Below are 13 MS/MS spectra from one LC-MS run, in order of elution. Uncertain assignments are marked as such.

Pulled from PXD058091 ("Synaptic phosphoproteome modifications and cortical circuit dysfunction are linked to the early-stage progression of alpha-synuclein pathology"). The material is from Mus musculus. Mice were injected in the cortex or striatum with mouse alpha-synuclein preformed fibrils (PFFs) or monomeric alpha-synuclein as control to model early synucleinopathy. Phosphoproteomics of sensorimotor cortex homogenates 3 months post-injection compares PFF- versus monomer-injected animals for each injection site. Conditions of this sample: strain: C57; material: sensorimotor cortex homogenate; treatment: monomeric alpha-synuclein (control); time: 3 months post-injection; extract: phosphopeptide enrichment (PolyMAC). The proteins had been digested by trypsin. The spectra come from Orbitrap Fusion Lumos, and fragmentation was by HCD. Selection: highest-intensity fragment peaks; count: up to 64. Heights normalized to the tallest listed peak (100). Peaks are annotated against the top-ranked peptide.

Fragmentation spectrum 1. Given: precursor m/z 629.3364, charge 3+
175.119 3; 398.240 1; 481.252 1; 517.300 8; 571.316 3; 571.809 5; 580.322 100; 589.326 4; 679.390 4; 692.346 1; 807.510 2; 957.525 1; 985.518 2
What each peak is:
398.240 → y4
807.510 → y8
Call: RTS(+79.97)PSKPSSAPALKPGPK (25%); else RTSPSKPSS(+79.97)APALKPGPK (15%); else RTSPSKPS(+79.97)SAPALKPGPK (10%); else RTSPS(+79.97)KPSSAPALKPGPK (5%)
The fragments leave the site open.

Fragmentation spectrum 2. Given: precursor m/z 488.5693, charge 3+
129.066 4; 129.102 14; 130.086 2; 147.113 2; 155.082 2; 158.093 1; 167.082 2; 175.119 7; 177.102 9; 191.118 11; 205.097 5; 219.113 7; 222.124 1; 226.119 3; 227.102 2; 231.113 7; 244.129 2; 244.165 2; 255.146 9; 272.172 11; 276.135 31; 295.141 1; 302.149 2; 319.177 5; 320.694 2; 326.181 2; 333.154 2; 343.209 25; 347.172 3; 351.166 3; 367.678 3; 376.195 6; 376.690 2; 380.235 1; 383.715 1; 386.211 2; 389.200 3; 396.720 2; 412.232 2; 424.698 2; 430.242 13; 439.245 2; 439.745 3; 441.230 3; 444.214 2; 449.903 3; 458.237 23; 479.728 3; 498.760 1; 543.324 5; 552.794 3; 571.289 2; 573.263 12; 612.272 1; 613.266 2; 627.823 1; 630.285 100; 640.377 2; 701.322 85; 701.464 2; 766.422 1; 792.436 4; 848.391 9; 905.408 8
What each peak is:
158.093 → y1-NH3
175.119 → y1
226.119 → b2-H2O
227.102 → b2-NH3
244.129 → b2
255.146 → y2-NH3
272.172 → y2
320.694 → y6(2+)
412.232 → y4-H2O
430.242 → y4
543.324 → y5
640.377 → y6
Call: KDPSQTS(+79.97)PLGTPR (70%); else KDPSQT(+79.97)SPLGTPR (15%)
The fragments leave the site open.

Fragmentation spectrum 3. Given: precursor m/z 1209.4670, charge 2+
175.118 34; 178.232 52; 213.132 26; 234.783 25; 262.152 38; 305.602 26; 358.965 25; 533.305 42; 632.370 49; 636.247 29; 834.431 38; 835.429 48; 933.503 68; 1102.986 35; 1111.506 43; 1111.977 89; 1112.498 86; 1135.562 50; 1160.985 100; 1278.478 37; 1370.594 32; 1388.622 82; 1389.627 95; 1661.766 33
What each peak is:
175.118 → y1
262.152 → y2
533.305 → y5
632.370 → y6
834.431 → y8
933.503 → y9
1135.562 → y11
Call: SC(+57.02)DNASAKS(+79.97)S(+79.97)DSDVSDVSAISR (30%); else S(+79.97)C(+57.02)DNASAKS(+79.97)SDSDVSDVSAISR (15%); else S(+79.97)C(+57.02)DNAS(+79.97)AKSSDSDVSDVSAISR (15%); else S(+79.97)C(+57.02)DNASAKSS(+79.97)DSDVSDVSAISR (10%)
The fragments leave the site open.

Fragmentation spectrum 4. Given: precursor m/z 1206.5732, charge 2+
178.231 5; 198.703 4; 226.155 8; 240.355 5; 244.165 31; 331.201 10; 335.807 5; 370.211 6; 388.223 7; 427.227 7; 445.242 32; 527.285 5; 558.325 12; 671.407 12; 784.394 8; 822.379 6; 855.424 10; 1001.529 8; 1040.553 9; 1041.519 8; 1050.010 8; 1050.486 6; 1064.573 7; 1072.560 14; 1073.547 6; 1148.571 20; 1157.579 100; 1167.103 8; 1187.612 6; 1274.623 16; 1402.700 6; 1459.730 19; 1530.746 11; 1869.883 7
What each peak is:
226.155 → y2-H2O
244.165 → y2
331.201 → y3
370.211 → y4-H2O
388.223 → y4
427.227 → y5-H2O
445.242 → y5
527.285 → b5-H3PO4
558.325 → y6
671.407 → y7
784.394 → b7-H3PO4
822.379 → b16-H3PO4(2+)
855.424 → b8-H3PO4
1001.529 → y10
1040.553 → b10-H3PO4
1050.010 → y21-H3PO4(2+)
1072.560 → y11
1157.579 → parent-H3PO4(2+)
1187.612 → y12
1274.623 → y13
1402.700 → y14
1459.730 → y15
Call: SKES(+79.97)LQEAGKSDANTDLIGGSPK (90%); else S(+79.97)KESLQEAGKSDANTDLIGGSPK (10%)
The fragments leave the site open.

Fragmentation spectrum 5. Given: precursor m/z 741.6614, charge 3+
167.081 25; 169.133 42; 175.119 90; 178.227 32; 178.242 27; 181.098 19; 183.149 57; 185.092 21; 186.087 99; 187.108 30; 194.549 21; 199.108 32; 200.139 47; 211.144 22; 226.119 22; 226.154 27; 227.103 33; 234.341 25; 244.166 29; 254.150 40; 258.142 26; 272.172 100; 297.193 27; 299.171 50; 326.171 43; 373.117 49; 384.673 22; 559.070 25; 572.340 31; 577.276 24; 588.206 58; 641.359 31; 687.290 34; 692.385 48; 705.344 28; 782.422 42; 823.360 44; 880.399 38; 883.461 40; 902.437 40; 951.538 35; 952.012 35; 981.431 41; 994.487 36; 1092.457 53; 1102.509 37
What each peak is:
186.087 → b2
226.154 → y2-H2O
244.166 → y2
299.171 → b3
373.117 → int(PC(+57.02)D)
588.206 → int(PC(+57.02)DSQ)
823.360 → y7
883.461 → y9-H3PO4
981.431 → y9
1092.457 → y10-NH3
Call: ANIEPC(+57.02)DSQVQTGPDSLS(+79.97)PK (75%); else ANIEPC(+57.02)DSQVQTGPDS(+79.97)LSPK (15%)
The fragments leave the site open.

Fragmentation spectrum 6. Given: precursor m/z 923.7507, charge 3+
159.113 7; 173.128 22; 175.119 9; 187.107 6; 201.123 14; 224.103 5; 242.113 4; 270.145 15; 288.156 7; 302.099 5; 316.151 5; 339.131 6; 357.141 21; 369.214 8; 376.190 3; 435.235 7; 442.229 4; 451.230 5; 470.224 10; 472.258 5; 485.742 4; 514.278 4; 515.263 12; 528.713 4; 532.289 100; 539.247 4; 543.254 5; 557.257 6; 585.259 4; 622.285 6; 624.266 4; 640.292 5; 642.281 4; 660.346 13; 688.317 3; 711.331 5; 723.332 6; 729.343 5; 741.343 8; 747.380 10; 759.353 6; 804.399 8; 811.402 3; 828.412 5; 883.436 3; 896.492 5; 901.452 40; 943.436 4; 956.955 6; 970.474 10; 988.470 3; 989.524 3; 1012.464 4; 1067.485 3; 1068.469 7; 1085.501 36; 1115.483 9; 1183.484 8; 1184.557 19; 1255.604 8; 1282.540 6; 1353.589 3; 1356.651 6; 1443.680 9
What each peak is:
159.113 → int(VS-CO)
173.128 → a2
175.119 → y1
187.107 → int(VS)
201.123 → b2
224.103 → int(PGS-H2O)
242.113 → int(PGS)
270.145 → b3-H2O
288.156 → b3
302.099 → int(EGD)
316.151 → int(SVE)
357.141 → int(PGSD)
369.214 → b4-H2O
435.235 → y3
442.229 → y8-H2O(2+)
451.230 → y8(2+)
470.224 → int(PGSDL)
485.742 → y9-H3PO4(2+)
514.278 → y4-H2O
515.263 → y4-NH3
532.289 → y4
543.254 → y10-H3PO4(2+)
557.257 → int(PGSDLS)
660.346 → y5
688.317 → b7
741.343 → b8-H2O
747.380 → y6
759.353 → b8
804.399 → y7
883.436 → y8-H2O
901.452 → y8
956.955 → y19-H3PO4(2+)
970.474 → y9-H3PO4
1085.501 → y10-H3PO4
1115.483 → b12
1183.484 → y10
1255.604 → y12-H3PO4
1282.540 → y11
1353.589 → y12
1356.651 → y13-H3PO4
1443.680 → y14-H3PO4
Call: TVSVEGDAPGSDLSTAVDS(+79.97)PGSQPPYR (99%)

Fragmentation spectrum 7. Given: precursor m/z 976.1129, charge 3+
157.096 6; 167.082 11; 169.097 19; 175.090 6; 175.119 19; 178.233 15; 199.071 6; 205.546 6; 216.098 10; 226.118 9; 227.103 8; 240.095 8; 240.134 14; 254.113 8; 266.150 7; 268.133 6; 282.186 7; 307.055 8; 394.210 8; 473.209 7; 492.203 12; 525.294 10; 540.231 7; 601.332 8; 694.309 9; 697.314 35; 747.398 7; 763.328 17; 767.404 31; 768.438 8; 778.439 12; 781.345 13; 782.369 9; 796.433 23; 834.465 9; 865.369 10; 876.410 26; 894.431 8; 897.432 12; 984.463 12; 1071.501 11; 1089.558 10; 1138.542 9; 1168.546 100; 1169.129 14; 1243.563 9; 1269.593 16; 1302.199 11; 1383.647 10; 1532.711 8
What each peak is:
175.119 → y1
216.098 → int(TN)
525.294 → b4-H3PO4
694.309 → b5
697.314 → y7
763.328 → b6-H2O
781.345 → b6
876.410 → b7-H2O
894.431 → b7
897.432 → y9
984.463 → y10
1071.501 → y11
1168.546 → y12
1269.593 → y13
1383.647 → y14
Call: RWS(+79.97)LASLPSSGYGTNTPSSTVSSSSSSR (90%)

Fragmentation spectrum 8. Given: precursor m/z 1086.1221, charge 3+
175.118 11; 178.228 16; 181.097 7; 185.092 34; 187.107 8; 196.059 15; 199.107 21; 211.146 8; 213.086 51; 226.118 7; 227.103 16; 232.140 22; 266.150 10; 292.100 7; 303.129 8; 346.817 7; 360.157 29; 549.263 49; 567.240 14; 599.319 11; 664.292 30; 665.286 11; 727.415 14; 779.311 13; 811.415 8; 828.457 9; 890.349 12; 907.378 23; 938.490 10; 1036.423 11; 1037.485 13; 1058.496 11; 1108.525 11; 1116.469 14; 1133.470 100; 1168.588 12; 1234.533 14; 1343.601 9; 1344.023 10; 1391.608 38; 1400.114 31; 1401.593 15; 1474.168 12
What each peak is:
175.118 → y1
181.097 → y3(2+)
185.092 → a2
199.107 → int(TP)
213.086 → b2
227.103 → int(PE)
232.140 → y2
303.129 → int(SNT)
360.157 → b3
549.263 → y5
567.240 → y10(2+)
664.292 → y6
779.311 → y7
890.349 → y8-NH3
907.378 → y8
1036.423 → y9
1133.470 → y10
1168.588 → b10
1234.533 → y11
1400.114 → y26-H3PO4(2+)
Call: DPFPDVVRLEEQDS(+79.97)GGSNTPEQDDTSEGR (45%); else DPFPDVVRLEEQDSGGS(+79.97)NTPEQDDTSEGR (30%); else DPFPDVVRLEEQDSGGSNT(+79.97)PEQDDTSEGR (10%)
The fragments leave the site open.

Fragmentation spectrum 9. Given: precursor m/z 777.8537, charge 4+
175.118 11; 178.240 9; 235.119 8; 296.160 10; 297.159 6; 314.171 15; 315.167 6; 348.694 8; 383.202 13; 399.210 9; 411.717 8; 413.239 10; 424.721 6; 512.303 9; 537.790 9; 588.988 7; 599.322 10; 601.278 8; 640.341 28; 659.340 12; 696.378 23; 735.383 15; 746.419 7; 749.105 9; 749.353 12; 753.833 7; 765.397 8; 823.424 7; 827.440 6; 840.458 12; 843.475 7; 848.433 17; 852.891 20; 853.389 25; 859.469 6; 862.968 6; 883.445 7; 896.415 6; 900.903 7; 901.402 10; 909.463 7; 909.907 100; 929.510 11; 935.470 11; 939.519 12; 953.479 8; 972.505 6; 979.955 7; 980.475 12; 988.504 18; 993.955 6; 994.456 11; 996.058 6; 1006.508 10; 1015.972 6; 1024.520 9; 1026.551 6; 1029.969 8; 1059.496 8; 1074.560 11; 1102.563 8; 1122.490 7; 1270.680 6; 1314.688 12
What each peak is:
175.118 → y1
348.694 → y6(2+)
383.202 → y7-H3PO4(2+)
399.210 → y3
512.303 → y4
599.322 → y5
696.378 → y6
765.397 → y7-H3PO4
953.479 → y9-H3PO4
1024.520 → y10-H3PO4
1122.490 → y10
Call: ATVVVEATEPEPSGS(+79.97)IGNPAASTS(+79.97)PSLSHR (40%); else ATVVVEATEPEPS(+79.97)GSIGNPAASTS(+79.97)PSLSHR (30%); else AT(+79.97)VVVEATEPEPSGSIGNPAASTS(+79.97)PSLSHR (10%); else ATVVVEAT(+79.97)EPEPSGSIGNPAASTS(+79.97)PSLSHR (10%)
The fragments leave the site open.

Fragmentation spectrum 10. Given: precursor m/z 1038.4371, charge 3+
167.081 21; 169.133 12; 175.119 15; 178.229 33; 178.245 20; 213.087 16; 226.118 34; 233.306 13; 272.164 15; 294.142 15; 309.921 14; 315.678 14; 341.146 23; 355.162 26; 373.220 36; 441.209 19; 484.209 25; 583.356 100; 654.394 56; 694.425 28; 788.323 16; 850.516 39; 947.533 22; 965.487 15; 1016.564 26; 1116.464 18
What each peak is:
175.119 → y1
213.087 → b2-CH4SO
355.162 → int(PQE)
373.220 → y3
441.209 → int(PQSQ)
583.356 → y5
654.394 → y6
788.323 → b7
850.516 → y8
Call: EM(+15.99)APQSQPQEELEMGS(+79.97)MPS(+79.97)PVAPLPTR (40%); else EMAPQSQPQEELEM(+15.99)GS(+79.97)MPS(+79.97)PVAPLPTR (5%); else EMAPQSQPQEELEMGS(+79.97)M(+15.99)PS(+79.97)PVAPLPTR (5%)
The fragments leave the site open.

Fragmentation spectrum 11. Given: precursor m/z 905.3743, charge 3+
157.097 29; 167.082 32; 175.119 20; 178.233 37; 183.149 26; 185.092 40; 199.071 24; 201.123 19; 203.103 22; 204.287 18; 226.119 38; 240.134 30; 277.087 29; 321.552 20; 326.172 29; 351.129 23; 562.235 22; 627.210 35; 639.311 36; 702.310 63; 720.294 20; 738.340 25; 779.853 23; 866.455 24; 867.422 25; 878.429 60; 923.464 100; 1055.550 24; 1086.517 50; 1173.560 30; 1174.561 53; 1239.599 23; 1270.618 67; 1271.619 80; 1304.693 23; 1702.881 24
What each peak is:
639.311 → y5
702.310 → b7
866.455 → y8
923.464 → y9
1086.517 → y10
1173.560 → y11
1270.618 → y12
1271.619 → y12+i
Call: DSENKGASS(+79.97)PDM(+15.99)EPSYGGGLFDMVK (70%); else DSENKGAS(+79.97)SPDM(+15.99)EPSYGGGLFDMVK (20%)
The fragments leave the site open.

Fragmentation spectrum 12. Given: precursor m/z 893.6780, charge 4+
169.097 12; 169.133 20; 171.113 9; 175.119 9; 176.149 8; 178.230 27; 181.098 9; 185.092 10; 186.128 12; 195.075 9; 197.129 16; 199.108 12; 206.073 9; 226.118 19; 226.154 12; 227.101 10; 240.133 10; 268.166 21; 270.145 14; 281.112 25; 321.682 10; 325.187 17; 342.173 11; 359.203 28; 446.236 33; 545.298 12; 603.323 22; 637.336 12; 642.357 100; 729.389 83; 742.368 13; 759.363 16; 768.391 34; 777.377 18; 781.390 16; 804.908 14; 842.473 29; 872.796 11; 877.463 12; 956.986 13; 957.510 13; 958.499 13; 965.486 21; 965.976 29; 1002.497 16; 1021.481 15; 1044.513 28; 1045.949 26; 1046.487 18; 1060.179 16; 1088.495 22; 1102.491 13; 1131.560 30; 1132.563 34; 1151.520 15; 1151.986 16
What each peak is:
169.097 → int(AP)
169.133 → int(PV-CO)
171.113 → int(GL)
175.119 → y1
181.098 → int(PT-H2O)
185.092 → int(SP)
197.129 → int(PV)
199.108 → int(PT)
226.118 → int(QP)
268.166 → int(PGL)
270.145 → int(TAP)
321.682 → y6(2+)
325.187 → int(PVQ)
342.173 → y3-NH3
359.203 → y3
446.236 → y4
545.298 → y5
642.357 → y6
729.389 → y7
759.363 → b8-H2O
777.377 → b8
842.473 → y8
957.510 → y9
965.486 → y19-H3PO4(2+)
1131.560 → y11
1132.563 → y11+i
Call: SSPGLYTAPVQDSLQPTAVS(+79.97)PTYSSDISPVSPSR (75%); else SSPGLYTAPVQDSLQPTAVSPT(+79.97)YSSDISPVSPSR (10%)
The fragments leave the site open.

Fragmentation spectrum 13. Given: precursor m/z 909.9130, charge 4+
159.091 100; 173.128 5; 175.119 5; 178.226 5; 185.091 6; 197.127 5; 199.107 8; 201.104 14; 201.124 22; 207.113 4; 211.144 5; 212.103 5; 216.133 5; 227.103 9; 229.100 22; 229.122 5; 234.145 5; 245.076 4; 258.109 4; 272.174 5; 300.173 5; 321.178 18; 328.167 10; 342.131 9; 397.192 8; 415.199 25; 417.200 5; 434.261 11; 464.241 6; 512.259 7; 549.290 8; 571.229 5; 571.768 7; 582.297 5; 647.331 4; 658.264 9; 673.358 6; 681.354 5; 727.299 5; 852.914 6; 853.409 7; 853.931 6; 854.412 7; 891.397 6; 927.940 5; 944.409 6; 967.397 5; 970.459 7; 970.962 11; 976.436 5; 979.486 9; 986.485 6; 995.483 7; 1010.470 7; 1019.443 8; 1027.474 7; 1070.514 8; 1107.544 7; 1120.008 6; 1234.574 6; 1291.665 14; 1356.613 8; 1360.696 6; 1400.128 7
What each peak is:
159.091 → immonium W
185.091 → int(SP)
199.107 → int(PE-CO)
201.104 → int(PM-CO)
201.124 → a2
216.133 → y2-H2O
227.103 → int(PE)
229.100 → int(PM)
229.122 → b2
234.145 → y2
245.076 → int(ED)
272.174 → int(LW-CO)
300.173 → int(LW)
321.178 → y3
328.167 → int(PMV)
342.131 → int(PED)
397.192 → b3-H2O
415.199 → b3
417.200 → int(TSLD)
434.261 → y4
512.259 → b4
549.290 → y5
658.264 → int(PEDTQS)
853.409 → y16-H3PO4(2+)
970.459 → y18-H3PO4(2+)
970.962 → y18-H3PO4(2+)+i
979.486 → y9
1019.443 → y18(2+)
1070.514 → y20-H3PO4(2+)
1291.665 → y12
1360.696 → y13-H3PO4
Call: DLWPMVSPEDTQSLSFSEES(+79.97)PSKETSLDISSK (80%); else DLWPMVSPEDTQSLSFS(+79.97)EESPSKETSLDISSK (5%)
The fragments leave the site open.